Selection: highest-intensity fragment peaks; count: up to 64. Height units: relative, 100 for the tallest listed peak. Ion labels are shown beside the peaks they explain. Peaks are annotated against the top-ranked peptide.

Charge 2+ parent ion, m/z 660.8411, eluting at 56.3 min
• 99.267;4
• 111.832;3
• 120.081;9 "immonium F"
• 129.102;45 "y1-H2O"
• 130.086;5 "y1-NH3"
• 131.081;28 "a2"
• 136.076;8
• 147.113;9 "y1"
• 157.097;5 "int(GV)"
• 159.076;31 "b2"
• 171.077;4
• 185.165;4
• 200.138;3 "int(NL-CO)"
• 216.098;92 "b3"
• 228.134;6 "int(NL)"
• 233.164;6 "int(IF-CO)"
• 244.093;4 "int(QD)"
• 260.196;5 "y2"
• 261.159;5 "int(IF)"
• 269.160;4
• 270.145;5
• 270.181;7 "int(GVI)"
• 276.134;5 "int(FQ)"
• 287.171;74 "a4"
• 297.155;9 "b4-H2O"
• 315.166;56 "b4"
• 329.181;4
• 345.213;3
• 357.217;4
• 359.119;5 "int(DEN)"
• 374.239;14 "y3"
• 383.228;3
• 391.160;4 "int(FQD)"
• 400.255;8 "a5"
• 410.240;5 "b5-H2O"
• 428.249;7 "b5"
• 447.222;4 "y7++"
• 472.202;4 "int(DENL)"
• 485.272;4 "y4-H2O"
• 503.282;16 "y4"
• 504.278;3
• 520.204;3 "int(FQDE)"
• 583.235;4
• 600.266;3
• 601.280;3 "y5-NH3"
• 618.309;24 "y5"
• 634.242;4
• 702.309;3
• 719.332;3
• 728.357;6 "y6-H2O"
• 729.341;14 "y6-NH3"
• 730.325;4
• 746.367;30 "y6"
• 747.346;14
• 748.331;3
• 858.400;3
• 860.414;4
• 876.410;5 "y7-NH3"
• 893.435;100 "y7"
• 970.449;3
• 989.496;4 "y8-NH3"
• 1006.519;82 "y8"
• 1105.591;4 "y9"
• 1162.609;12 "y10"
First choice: SAGVIFQDENLK
Estimated confidence: 99%
Modifications: none; Matched intensity: 89%; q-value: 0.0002; Taxon: Segatella baroniae; Observed mass: 1319.668 Da

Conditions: organism=Segatella baroniae B14. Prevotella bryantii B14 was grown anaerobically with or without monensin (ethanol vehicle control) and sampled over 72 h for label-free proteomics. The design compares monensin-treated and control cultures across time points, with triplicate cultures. Recorded for this sample: strain: B14; material: cells; medium: M2-B. The peptides result from digestion with trypsin. Precursors were fragmented using HCD; instrument: Q Exactive HF.